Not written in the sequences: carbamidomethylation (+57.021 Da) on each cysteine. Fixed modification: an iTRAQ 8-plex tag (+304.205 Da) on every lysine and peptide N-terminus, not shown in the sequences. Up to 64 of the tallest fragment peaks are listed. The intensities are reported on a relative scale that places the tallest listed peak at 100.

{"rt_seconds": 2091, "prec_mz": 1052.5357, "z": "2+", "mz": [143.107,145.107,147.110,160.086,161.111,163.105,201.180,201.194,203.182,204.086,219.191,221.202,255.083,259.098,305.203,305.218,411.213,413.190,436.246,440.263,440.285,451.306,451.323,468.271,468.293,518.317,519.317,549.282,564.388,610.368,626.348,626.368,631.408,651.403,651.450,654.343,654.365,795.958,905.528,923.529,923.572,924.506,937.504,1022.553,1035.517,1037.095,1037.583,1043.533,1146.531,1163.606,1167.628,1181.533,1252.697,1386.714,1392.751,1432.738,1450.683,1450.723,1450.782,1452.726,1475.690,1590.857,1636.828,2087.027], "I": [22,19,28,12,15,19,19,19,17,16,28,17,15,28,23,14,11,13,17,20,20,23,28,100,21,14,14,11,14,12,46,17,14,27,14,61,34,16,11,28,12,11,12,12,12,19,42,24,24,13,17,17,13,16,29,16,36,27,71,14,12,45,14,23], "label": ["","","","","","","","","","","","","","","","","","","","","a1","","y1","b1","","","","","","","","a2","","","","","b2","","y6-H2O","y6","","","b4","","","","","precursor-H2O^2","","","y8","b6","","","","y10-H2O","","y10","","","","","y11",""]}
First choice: YWPWEDGTNSLK
Confidence: 0.90
Chemical formula: C84[13C]14H142N22[15N]2O27
Calculated mass: 2103.0887 Da
Explained intensity: 26%
Cleavages seen: 5 of 11
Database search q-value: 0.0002
Precursor neutral mass: 2103.057 Da

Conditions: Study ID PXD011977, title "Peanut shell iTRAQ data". Source organism: Arachis hypogaea. Recorded for this sample: run type: fraction series; material: shell; extract: high-pH reversed-phase peptide fraction; itraq channels: mixed treatment conditions. Proteins were digested with trypsin. Mass spectrometer used: TripleTOF 5600.